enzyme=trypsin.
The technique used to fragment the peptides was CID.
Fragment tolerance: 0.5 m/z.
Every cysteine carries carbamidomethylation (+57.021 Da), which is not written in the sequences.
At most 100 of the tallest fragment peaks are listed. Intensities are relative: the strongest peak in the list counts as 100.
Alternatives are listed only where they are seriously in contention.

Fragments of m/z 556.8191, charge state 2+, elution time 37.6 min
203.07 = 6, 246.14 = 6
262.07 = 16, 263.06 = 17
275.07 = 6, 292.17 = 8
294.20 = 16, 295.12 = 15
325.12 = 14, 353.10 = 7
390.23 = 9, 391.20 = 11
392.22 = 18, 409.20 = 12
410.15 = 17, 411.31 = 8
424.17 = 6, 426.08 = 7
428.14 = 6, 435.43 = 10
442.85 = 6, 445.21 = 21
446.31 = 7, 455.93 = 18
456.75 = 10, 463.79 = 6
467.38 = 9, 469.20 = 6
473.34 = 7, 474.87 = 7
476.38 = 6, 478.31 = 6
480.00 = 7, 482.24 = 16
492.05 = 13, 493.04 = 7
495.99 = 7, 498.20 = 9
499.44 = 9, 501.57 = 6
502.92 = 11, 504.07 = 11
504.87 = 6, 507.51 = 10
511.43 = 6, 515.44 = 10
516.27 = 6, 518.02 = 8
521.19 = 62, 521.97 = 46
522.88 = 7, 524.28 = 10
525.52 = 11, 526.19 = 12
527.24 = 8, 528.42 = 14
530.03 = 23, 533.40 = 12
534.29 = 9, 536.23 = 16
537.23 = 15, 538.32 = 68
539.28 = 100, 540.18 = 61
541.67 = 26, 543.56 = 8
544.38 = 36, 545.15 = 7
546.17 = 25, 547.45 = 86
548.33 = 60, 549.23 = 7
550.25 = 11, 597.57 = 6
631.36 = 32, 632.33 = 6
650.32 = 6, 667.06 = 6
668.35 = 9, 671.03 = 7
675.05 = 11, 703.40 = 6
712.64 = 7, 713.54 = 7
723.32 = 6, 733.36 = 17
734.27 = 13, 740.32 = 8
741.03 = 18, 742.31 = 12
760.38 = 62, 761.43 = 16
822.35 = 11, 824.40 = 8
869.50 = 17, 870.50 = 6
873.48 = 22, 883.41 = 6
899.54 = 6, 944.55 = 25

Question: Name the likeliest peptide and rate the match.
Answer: APAIESVGLQK, 99%

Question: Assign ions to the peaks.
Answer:
* 275.07 = y2
* 325.12 = a4
* 445.21 = y4
* 446.31 = y4 iso1
* 482.24 = b5
* 521.19 = y10^2
* 544.38 = y5
* 547.45 = precursor-18^2
* 631.36 = y6
* 632.33 = y6 iso1
* 650.32 = b7-18
* 668.35 = b7
* 760.38 = y7
* 761.43 = y7 iso1
* 873.48 = y8
* 944.55 = y9

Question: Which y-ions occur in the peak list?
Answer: y2, y4, y5, y6, y7, y8, y9 and y10.